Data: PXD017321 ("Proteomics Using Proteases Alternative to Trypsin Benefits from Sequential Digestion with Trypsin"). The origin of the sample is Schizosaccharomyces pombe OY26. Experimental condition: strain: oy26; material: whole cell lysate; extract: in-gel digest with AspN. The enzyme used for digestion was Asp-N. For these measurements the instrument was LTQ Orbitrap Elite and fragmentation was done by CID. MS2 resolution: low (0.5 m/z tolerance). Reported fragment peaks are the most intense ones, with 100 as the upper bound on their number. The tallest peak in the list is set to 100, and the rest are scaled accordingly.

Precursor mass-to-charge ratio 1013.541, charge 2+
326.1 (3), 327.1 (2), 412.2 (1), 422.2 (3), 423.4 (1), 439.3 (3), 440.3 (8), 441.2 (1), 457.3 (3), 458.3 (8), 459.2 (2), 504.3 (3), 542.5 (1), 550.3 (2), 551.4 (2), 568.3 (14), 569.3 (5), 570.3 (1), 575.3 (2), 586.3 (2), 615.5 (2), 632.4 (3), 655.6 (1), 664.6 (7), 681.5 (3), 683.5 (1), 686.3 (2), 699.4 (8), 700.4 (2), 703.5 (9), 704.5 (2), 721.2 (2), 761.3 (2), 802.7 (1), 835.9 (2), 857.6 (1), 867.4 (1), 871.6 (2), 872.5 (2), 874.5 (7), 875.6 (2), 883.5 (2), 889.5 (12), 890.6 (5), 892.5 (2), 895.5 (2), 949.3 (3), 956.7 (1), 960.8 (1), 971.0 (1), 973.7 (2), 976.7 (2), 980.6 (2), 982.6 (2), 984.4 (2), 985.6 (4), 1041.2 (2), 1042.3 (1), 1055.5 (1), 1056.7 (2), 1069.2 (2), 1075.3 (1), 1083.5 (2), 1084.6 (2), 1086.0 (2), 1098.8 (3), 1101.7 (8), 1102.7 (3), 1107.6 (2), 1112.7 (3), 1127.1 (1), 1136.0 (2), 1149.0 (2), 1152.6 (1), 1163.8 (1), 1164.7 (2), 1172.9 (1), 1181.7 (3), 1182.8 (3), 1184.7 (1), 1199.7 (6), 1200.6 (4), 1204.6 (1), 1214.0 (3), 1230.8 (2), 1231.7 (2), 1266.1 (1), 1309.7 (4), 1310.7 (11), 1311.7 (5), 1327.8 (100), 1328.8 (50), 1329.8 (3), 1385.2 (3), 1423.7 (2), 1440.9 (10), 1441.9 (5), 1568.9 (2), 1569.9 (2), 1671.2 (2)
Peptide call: (ac)-SLNTQIPEVLWAQRSNK
Estimated confidence: secure, 99%
Elemental formula: C89H144N26O28 | Source protein: Protein wos2 (wos2, Q11118) | Protein's organism: Schizosaccharomyces pombe
Assignments: 1327.8 = y11, 1328.8 = y11 isotope, 568.3 = b5-H2O, 889.5 = y7, 1310.7 = y11-NH3, 1440.9 = y12, 703.5 = y6, 1101.7 = y9, 440.3 = b4-H2O, 699.4 = b6, 458.3 = b4, 664.6 = y11²⁺, 1311.7 = y11-NH3 isotope, 1441.9 = y12 isotope, 890.6 = y7 isotope, 1309.7 = y11-H2O, 985.6 = y8-NH3, 1102.7 = y9 isotope, 504.3 = y4, 681.5 = b6-H2O, 632.4 = y5, 872.5 = y7-NH3, 700.4 = b6 isotope, 892.5 = y15²⁺, 586.3 = b5, 721.2 = y12²⁺, 1568.9 = y13, 1230.8 = y10, 1084.6 = y9-NH3, 1569.9 = y13 isotope, 704.5 = y6 isotope, 459.2 = b4 isotope